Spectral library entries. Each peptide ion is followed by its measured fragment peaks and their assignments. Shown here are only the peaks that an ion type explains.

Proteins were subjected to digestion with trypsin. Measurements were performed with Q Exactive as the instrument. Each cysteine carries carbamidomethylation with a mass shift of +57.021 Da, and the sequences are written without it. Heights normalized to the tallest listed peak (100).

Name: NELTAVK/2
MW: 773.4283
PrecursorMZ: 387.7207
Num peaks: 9
102.055 19 imm(E)
129.102 93 y1-H2O
130.086 86 y1-NH3
147.113 100 y1
216.097 18 a2
246.180 36 y2
317.217 22 y3
418.265 44 y4
531.348 16 y5
Certainty: confident